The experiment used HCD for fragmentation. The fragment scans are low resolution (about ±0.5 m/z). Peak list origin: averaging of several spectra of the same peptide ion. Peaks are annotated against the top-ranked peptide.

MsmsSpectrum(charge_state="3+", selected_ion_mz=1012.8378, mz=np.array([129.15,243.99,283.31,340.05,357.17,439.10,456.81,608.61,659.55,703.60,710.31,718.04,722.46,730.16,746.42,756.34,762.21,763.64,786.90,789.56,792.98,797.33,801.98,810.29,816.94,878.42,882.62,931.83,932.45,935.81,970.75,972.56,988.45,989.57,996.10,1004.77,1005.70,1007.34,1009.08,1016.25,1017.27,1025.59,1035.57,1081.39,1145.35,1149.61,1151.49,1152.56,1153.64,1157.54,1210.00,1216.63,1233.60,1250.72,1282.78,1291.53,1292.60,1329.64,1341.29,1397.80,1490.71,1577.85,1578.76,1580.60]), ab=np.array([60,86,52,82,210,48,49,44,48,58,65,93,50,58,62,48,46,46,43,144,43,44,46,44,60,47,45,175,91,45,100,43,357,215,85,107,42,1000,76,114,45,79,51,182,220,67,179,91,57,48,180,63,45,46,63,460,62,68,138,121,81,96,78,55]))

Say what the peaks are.
762.21 -> y5; 988.45 -> y7 +PE; 1151.49 -> y8 +Y; 1490.71 -> y12; 1577.85 -> y13 +S; 789.56 -> y13^2; 1081.39 -> y18^2; 1145.35 -> y19^2 +K; 1210.00 -> y20^2 +E; 1291.53 -> y21^2 +Y; 931.83 -> y23^3 +LV; 243.99 -> b2 +QD; 357.17 -> b3 +L; 1233.60 -> b10; 340.05 -> b3-17; 1216.63 -> b10-17; 1329.64 -> b11-17; 1016.25 -> b18-18^2 or y17^2; 989.57 -> y7 M+1; 1152.56 -> y8 M+1; 1578.76 -> y13 M+1

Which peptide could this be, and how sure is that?
1) QDLVYEKEDLLISGPGKYPEYNFYR	secure, 99%

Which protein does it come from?
NADH-quinone oxidoreductase subunit I (nuoI, P0AFD6), residues 128 to 152.